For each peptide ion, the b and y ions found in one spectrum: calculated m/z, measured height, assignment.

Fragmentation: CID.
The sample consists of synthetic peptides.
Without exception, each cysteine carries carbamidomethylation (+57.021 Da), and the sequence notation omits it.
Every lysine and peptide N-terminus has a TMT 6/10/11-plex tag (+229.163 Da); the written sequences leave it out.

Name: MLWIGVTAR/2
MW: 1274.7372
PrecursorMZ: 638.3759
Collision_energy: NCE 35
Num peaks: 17
246.16 2 y2
347.20 4 y3
361.21 44 b1
401.73 1 y7^2+
446.27 11 y4
458.27 2 y8^2+
474.29 45 b2
503.29 31 y5
616.38 100 y6
660.37 41 b3
773.46 41 b4
802.46 61 y7
830.48 37 b5
915.54 63 y8
929.55 31 b6
1030.60 21 b7
1101.63 29 b8

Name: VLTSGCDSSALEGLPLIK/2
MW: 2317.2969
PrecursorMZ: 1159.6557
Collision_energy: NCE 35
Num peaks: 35
329.24 3 b1
376.28 25 y1
442.32 9 b2
489.36 16 y2
543.37 8 b3
602.44 4 y3
630.40 8 b4
687.42 5 b5
699.50 100 y4
812.58 8 y5
847.45 7 b6
869.60 44 y6
962.48 57 b7
995.54 1 y17^2+
998.64 21 y7
1049.51 8 b8
1111.73 11 y8
1136.55 11 b9
1182.77 6 y9
1207.58 18 b10
1269.80 6 y10
1320.67 21 b11
1356.83 36 y11
1449.71 37 b12
1471.86 5 y12
1506.73 21 b13
1619.81 79 b14
1631.89 3 y13
1688.91 9 y14
1716.87 2 b15
1775.94 10 y15
1829.95 11 b16
1876.99 9 y16
1943.04 20 b17
1990.07 8 y17

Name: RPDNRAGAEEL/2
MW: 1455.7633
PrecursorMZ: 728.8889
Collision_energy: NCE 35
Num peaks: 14
386.27 12 b1
434.75 3 b5^2+
470.27 1 b6^2+
483.32 1 b2
498.78 2 b7^2+
534.30 5 b8^2+
589.28 1 y6
598.35 100 b3
663.34 42 b10^2+
712.39 14 b4
745.38 2 y7
859.43 85 y8
868.50 1 b5
1071.51 17 y10

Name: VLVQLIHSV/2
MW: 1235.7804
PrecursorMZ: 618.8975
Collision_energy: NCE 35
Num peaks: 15
329.24 3 b1
342.18 27 y3
442.32 4 b2
455.26 3 y4
516.84 100 b7^2+
541.39 8 b3
560.36 90 b8^2+
568.35 2 y5
669.45 20 b4
696.40 1 y6
782.53 51 b5
795.47 1 y7
895.62 80 b6
908.56 2 y8
1032.68 1 b7

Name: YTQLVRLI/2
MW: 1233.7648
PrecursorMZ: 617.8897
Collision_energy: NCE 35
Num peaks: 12
245.19 2 y2
393.23 12 b1
401.29 3 y3
494.28 9 b2
495.80 100 b6^2+
500.36 5 y4
552.34 22 b7^2+
622.34 10 b3
735.42 34 b4
741.50 9 y6
834.49 21 b5
842.55 24 y7

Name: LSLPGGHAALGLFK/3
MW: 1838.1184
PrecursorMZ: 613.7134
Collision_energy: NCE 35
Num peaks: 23
343.25 3 b1
376.28 19 y1
446.27 26 b7^2+
481.78 38 b8^2+
517.30 100 b9^2+
523.34 43 y2
543.37 6 b3
571.85 3 y9^2+
573.85 61 b10^2+
600.36 3 y10^2+
602.36 36 b11^2+
636.43 14 y3
648.88 2 y11^2+
658.90 29 b12^2+
693.45 52 y4
697.44 2 b5
732.43 13 b13^2+
748.94 3 y13^2+
754.47 9 b6
806.53 21 y5
877.57 15 y6
891.52 2 b7
948.61 5 y7

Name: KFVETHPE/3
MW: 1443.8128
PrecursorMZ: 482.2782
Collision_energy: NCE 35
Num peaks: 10
245.11 81 y2
294.22 2 b1^2+
367.75 5 b2^2+
417.29 10 b3^2+
532.33 26 b5^2+
587.43 47 b1
600.86 100 b6^2+
833.56 1 b3
962.61 1 b4
1063.66 6 b5

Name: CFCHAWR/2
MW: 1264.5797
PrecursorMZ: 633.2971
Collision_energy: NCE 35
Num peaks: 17
285.15 3 y4^2+
361.20 14 y2
365.17 3 y5^2+
390.20 27 b1
417.68 93 b4^2+
432.24 18 y3
438.70 5 y6^2+
453.20 100 b5^2+
537.27 27 b2
546.24 35 b6^2+
569.29 59 y4
697.30 48 b3
729.32 24 y5
834.36 59 b4
876.39 53 y6
905.40 80 b5
1091.48 48 b6

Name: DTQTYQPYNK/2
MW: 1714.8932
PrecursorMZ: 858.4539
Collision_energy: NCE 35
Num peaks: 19
345.20 9 b1
376.28 9 y1
446.24 7 b2
490.32 10 y2
574.30 12 b3
653.38 7 y3
675.35 15 b4
686.36 2 y9^2+
750.43 100 y4
838.41 24 b5
878.49 10 y5
966.47 69 b6
1041.56 15 y6
1063.53 1 b7
1142.60 15 y7
1226.59 7 b8
1270.66 5 y8
1340.63 6 b9
1371.71 8 y9

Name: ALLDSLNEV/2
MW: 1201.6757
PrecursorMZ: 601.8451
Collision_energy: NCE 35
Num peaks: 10
247.13 7 y2
361.17 20 y3
414.29 7 b2
527.38 27 b3
561.29 13 y5
642.40 20 b4
729.43 27 b5
842.52 100 b6
956.56 40 b7
1085.60 7 b8

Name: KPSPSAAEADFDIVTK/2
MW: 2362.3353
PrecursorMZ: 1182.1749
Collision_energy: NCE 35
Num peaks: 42
376.28 51 y1
477.32 27 y2
576.39 20 y3
587.43 96 b1
613.86 9 b8^2+
633.84 1 y9^2+
649.38 7 b9^2+
684.48 4 b2
689.48 54 y4
706.89 16 b10^2+
771.51 14 b3
780.43 13 b11^2+
796.92 1 y13^2+
804.50 14 y5
837.94 47 b12^2+
840.44 3 y14^2+
868.57 3 b4
888.96 9 y15^2+
894.48 16 b13^2+
944.02 6 b14^2+
951.57 67 y6
955.60 10 b5
994.54 9 b15^2+
1026.63 16 b6
1066.60 17 y7
1097.67 16 b7
1137.64 34 y8
1226.71 23 b8
1266.68 10 y9
1297.75 11 b9
1337.71 11 y10
1408.75 6 y11
1412.78 61 b10
1495.78 1 y12
1559.85 26 b11
1592.84 21 y13
1674.87 50 b12
1679.87 3 y14
1776.92 100 y15
1787.96 16 b13
1887.03 16 b14
1988.07 9 b15

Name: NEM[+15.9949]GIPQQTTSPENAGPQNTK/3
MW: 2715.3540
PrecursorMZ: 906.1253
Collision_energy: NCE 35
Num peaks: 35
344.21 1 b1
376.28 15 y1
437.25 4 y6^2+
473.26 15 b2
477.32 7 y2
591.37 11 y3
620.29 2 b3
642.84 54 y10^2+
677.31 2 b4
686.36 37 y11^2+
719.42 2 y4
736.88 8 y12^2+
787.40 3 y13^2+
790.40 100 b5
816.48 17 y5
851.43 9 y14^2+
873.50 70 y6
887.45 2 b6
944.54 12 y7
963.99 69 y16^2+
1015.51 3 b7
1020.53 2 y17^2+
1049.04 1 y18^2+
1058.58 2 y8
1122.56 1 y19^2+
1143.57 10 b8
1244.61 3 b9
1284.67 17 y10
1345.66 11 b10
1371.71 3 y11
1432.69 21 b11
1472.75 3 y12
1658.79 2 b13
1843.87 4 b15
1900.89 1 b16